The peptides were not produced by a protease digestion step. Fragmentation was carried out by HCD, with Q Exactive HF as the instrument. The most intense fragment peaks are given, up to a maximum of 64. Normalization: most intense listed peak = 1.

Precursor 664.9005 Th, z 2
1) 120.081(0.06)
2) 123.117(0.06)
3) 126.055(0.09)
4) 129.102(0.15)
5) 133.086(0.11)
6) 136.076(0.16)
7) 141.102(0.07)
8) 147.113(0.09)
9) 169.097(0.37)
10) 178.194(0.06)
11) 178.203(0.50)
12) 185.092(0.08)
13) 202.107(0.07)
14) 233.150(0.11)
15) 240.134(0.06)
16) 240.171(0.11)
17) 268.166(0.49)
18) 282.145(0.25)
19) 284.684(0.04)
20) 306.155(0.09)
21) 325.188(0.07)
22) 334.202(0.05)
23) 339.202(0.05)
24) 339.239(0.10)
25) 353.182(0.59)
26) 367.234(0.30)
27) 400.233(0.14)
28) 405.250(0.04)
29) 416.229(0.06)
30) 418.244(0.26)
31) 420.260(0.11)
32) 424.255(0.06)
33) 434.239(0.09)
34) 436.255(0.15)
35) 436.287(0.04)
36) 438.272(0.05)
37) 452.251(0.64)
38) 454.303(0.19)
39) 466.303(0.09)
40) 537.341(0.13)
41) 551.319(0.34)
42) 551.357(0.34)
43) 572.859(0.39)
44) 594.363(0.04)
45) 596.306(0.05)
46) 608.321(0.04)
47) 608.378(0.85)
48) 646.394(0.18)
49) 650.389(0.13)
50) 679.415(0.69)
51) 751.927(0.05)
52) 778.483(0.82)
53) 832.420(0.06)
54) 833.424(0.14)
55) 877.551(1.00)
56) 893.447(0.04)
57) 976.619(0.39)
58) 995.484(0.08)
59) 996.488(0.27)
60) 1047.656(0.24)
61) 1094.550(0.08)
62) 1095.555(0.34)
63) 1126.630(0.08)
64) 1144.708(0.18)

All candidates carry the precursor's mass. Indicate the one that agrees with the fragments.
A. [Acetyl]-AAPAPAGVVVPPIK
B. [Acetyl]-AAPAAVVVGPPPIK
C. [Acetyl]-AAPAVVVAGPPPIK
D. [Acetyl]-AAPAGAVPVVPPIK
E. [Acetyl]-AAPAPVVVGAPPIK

Answer: C
b and y ions with a match: 10 for A, 11 for B, 17 for C, 10 for D and 10 for E.

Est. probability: 0.99
Marked peaks:
877.551	y9
608.378	y6
778.483	y8
679.415	y7
452.251	b5
353.182	b4
268.166	int(PAV)
976.619	y10
572.859	y12(2+)
169.097	int(AP)
551.357	y5
551.319	b6
367.234	int(PAVV)
282.145	b3
1047.656	y11
454.303	y4
1144.708	y12
129.102	y1-18
537.341	int(PAVVVA)
650.389	b7
339.239	y3-18
147.113	y1
434.239	b5-18
466.303	int(PAVVV)
185.092	b2
141.102	int(AP-28)
325.188	a4
240.134	int(APA)
424.255	a5
339.202	int(APAV)
405.250	int(PPPI)